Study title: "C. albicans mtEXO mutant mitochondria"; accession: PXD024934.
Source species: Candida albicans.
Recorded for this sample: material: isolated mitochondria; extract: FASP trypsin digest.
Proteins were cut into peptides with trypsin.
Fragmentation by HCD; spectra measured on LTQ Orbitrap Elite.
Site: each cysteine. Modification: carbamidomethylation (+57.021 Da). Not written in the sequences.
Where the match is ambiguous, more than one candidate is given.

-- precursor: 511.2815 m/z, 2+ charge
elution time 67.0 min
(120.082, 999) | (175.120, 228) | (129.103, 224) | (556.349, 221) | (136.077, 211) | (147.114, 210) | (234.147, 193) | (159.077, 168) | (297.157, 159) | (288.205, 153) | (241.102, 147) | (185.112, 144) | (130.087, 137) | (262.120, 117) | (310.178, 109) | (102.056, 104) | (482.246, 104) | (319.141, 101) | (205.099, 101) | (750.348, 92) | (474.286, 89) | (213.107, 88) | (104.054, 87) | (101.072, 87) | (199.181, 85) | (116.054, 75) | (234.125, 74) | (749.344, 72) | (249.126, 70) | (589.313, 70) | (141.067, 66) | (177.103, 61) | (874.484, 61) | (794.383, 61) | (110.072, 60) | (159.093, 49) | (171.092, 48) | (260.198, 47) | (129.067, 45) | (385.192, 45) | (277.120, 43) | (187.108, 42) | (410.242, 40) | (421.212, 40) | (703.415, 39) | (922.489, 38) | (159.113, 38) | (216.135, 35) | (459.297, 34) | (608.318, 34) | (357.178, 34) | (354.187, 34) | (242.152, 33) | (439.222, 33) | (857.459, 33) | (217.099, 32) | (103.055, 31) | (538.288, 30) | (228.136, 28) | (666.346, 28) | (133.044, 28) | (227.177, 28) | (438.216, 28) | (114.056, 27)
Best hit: FGNFPAQIK, 0.99
Chemical formula: C49H72N12O12 | Error: +9.0 ppm | Matched intensity: 42% | Cleavages seen: 7 of 8 | Source protein: NAD(P)H quinone oxidoreductase PST1 (PST1, A0A1D8PHR5) | Location: 82-90 | Organism: Candida albicans | Order not shown by the fragments: A6-Q7
Peaks accounted for: immonium Q at 101.072, immonium F at 120.082, y1-H2O at 129.103, y1-NH3 at 130.087, y1 at 147.114, a2 at 177.103, b2 at 205.099, y2 at 260.198, internal-PAQ at 297.157, b3 at 319.141, internal-PAQI at 410.242, y4 at 459.297, y5 at 556.349, y6 at 703.415, y8-NH3 at 857.459, y8 at 874.484